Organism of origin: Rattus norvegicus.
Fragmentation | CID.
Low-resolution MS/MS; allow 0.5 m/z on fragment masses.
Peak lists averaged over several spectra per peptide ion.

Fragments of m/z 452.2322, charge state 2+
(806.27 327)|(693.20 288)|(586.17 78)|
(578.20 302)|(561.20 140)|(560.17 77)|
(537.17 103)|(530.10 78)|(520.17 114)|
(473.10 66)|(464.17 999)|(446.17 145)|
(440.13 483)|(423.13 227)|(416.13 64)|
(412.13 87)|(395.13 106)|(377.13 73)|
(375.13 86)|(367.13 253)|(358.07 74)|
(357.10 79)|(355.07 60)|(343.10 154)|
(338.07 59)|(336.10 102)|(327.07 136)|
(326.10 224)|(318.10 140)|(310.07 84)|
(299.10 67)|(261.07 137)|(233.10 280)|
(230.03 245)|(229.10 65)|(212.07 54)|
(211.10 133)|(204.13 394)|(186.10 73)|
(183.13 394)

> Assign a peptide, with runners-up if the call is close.
PLDNPYGK
Posterior probability: 0.99

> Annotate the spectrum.
183.13: a2 | 186.10: y2-H2O | 204.13: y2 | 211.10: b2 | 233.10: y4++ | 326.10: b3 | 338.07: y6-H2O++ | 367.13: y3 | 412.13: a4 | 423.13: b4-NH3 | 440.13: b4 | 446.17: y4-H2O | 464.17: y4 | 520.17: b5-NH3 | 537.17: b5 | 560.17: y5-H2O | 561.20: y5-NH3 | 578.20: y5 | 693.20: y6 | 806.27: y7

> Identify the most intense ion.
The peak at m/z 464.17 belongs to y4, i.e. the last 4 residues (PYGK), charge 1+.